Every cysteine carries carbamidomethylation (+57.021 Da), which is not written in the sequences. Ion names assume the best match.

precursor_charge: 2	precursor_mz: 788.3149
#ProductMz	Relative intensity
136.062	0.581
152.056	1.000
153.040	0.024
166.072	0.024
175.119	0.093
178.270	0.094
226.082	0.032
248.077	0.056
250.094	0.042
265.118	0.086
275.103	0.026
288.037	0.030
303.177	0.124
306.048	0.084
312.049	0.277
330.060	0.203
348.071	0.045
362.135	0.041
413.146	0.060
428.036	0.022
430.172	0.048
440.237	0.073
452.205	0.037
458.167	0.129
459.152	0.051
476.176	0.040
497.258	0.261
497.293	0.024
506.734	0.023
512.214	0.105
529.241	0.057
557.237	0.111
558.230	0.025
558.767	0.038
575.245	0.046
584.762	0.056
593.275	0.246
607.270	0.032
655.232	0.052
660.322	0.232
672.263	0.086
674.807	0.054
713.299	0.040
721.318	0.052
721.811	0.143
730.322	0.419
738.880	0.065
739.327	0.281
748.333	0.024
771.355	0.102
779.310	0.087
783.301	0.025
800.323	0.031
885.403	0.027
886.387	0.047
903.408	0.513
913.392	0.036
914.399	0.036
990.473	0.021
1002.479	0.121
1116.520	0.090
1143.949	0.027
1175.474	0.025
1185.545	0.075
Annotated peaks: y1 +R at 175.119, y2 +Q at 303.177, y3 +H at 440.237, y4 +G at 497.258, y5 +Y at 660.322, y7 +DQ at 903.408, y7²⁺ at 452.205, y8 +V at 1002.479, y9 +N at 1116.520, y9²⁺ at 558.767, y6-NH3 at 771.355, y7-H2O at 885.403, y7-NH3 at 886.387, y10-H3PO4 at 1185.545, y10-H3PO4²⁺ at 593.275, y11-H3PO4²⁺ at 674.807, b2-H2O at 275.103, b3-H3PO4 at 362.135, b4-H3PO4 at 476.176, b5-H3PO4 at 575.245, b10-H3PO4 at 1175.474, a2 at 265.118, prec-H3PO4²⁺ at 739.327, prec-H2O²⁺ at 779.310
Top candidate: EYS[+79.9663]NVDQYGHQR
Estimated confidence: very strong
Next best: nothing close
PTMs: phosphorylation on S3

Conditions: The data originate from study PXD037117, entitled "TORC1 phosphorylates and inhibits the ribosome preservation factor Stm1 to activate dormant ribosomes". The study covers Saccharomyces cerevisiae and Homo sapiens. The sample: extract: phosphopeptides (Fe(III)-IMAC enrichment). Recorded on Orbitrap Fusion Lumos.